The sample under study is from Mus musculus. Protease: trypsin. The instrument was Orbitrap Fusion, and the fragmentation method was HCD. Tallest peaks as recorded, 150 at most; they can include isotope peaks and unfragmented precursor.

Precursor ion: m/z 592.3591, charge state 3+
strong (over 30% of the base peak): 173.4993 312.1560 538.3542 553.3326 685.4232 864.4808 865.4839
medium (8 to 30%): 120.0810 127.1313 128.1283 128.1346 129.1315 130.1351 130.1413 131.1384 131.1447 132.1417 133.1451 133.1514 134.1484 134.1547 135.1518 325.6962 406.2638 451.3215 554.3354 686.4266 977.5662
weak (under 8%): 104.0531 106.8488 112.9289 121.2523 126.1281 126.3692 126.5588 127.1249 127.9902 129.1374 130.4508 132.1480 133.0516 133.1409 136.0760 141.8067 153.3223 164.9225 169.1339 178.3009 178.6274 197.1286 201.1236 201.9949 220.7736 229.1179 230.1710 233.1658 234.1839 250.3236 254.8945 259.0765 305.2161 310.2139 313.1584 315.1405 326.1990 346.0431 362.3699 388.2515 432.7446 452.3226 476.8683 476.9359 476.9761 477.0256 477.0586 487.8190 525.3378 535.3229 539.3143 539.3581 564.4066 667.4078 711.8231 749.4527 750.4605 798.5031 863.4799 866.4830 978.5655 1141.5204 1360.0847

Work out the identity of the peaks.
120.0810 immonium F
126.1281 reporter
127.1249 reporter
127.1313 reporter
128.1283 reporter
128.1346 reporter
129.1315 reporter
129.1374 reporter
130.1351 reporter
130.1413 reporter
131.1384 reporter
131.1447 reporter
132.1417 reporter
132.1480 reporter
133.1409 reporter
133.1451 reporter
133.1514 reporter
134.1484 reporter
134.1547 reporter
135.1518 reporter
169.1339 internal PV-28
197.1286 internal PV
201.1236 internal DI-28
229.1179 internal DI
305.2161 tag ion
312.1560 internal PVD
313.1584 internal PVD iso1
406.2638 b_1
451.3215 y_1
452.3226 y_1 iso1
525.3378 a_2
535.3229 b_2-18
538.3542 y_2
539.3581 y_2 iso1
553.3326 b_2
554.3354 b_2 iso1
667.4078 y_3-18
685.4232 y_3
686.4266 y_3 iso1
749.4527 b_4
750.4605 b_4 iso1
798.5031 y_4
864.4808 b_5
865.4839 b_5 iso1
866.4830 b_5 iso2
977.5662 b_6
978.5655 b_6 iso1

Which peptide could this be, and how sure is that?
[+304.2071]-TFPVDILFSK[+304.2071]
Certainty: 0.99
Also possible: none found

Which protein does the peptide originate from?
Pre-mRNA-splicing factor ATP-dependent RNA helicase PRP16 (Dhx38, Q80X98), residues 709 to 718 (other genes whose proteins hold it: 1).